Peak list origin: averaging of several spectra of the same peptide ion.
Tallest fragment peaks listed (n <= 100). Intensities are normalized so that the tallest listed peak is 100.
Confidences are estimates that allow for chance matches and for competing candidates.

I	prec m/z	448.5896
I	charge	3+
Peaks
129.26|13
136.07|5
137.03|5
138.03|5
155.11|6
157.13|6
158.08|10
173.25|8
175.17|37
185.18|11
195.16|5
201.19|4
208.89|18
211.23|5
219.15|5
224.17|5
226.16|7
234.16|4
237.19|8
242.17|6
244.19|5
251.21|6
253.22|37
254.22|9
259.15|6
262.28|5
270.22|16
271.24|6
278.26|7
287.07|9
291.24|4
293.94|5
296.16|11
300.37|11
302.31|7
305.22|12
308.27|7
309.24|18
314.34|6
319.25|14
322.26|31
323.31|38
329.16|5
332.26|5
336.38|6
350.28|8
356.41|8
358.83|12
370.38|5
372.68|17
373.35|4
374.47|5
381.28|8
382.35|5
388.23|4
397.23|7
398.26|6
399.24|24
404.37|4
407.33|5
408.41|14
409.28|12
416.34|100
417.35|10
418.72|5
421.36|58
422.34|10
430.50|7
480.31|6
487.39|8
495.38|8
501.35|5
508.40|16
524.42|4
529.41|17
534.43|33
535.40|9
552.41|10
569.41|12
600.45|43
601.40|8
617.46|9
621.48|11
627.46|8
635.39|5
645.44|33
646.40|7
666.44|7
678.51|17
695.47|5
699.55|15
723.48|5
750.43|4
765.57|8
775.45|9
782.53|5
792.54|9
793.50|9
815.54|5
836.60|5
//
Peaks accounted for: 175.17 y1, 322.26 y2, 421.36 y3, 534.43 y4, 621.48 y5, 678.51 y6, 792.54 y7, 270.22 b2, 495.38 b4, 552.41 b5, 666.44 b6, 723.48 b7, 157.13 y1-H2O, 305.22 y2-NH3, 775.45 y7-NH3, 416.34 y8-H2O^2, 253.22 b2-NH3, 350.28 b3-NH3, 422.34 y3 iso1
Assignment: IRPQGNGSLVFR
Conf.: high, 99%
Other possibilities: nothing close
Molecular formula: C59H98N20O16; Calculated monoisotopic mass: 1342.7470 Da; Matched intensity: 37%; Stretches of unproven order: I1-R2, P3-Q4

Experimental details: The sample was prepared from Zea mays. Fragmentation used: HCD. Fragments were measured at unit resolution, so match them within 0.5 m/z.